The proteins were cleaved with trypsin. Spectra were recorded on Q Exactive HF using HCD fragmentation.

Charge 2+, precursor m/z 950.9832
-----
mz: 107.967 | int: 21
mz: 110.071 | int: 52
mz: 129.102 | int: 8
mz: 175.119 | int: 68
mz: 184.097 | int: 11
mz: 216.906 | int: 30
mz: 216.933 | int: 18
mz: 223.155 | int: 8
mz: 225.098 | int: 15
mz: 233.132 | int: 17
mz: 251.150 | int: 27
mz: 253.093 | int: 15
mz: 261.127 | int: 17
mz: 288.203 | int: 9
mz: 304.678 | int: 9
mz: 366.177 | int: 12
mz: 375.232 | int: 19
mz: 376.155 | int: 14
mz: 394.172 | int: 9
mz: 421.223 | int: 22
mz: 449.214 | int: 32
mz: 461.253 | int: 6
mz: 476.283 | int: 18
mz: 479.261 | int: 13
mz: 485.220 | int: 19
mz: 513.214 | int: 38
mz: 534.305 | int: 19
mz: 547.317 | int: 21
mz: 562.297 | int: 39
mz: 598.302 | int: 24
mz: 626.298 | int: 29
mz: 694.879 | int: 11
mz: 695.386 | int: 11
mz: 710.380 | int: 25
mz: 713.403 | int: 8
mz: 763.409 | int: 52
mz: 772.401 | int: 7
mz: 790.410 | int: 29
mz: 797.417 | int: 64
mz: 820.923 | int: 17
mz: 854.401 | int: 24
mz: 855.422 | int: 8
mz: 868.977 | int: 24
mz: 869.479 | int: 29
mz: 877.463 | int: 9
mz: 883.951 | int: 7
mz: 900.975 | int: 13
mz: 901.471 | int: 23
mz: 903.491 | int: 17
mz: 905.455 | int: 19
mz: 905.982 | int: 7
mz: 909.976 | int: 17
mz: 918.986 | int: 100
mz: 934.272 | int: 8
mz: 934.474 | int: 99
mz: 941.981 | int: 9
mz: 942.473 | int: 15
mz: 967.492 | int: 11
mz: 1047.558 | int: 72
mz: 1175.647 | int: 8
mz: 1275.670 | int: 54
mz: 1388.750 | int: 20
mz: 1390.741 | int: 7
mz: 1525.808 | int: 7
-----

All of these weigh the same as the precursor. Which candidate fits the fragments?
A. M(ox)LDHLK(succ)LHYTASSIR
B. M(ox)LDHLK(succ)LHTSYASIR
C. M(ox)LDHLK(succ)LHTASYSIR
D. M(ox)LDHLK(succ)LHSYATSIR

Candidate D, M(ox)LDHLK(succ)LHSYATSIR. Compare the matched b and y ions: 19 for A, 19 for B, 19 for C and 22 for D.

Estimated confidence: 90%
Ions assigned:
175.119,y(1)
288.203,y(2)
375.232,y(3)
476.283,y(4)
547.317,y(5)
710.380,y(6)
797.417,y(7)
934.474,y(8)
1047.558,y(9)
1275.670,y(10)
1388.750,y(11)
694.879,y(11)++
1525.808,y(12)
763.409,y(12)++
820.923,y(13)++
877.463,y(14)++
261.127,b(2)
376.155,b(3)
513.214,b(4)
626.298,b(5)
854.401,b(6)
967.492,b(7)
449.214,b(4)-CH4SO
562.297,b(5)-CH4SO
790.410,b(6)-CH4SO
903.491,b(7)-CH4SO
855.422,b(14)-NH3++
233.132,a(2)
485.220,a(4)
598.302,a(5)
918.986,precursor-CH4SO++
941.981,precursor-H2O++
942.473,precursor-NH3++
223.155,internal HL-CO
225.098,internal HS
251.150,internal HL
253.093,internal DH
366.177,internal LDH
479.261,internal HLK(succ)
110.071,Imm-H
695.386,y(11)++ isotope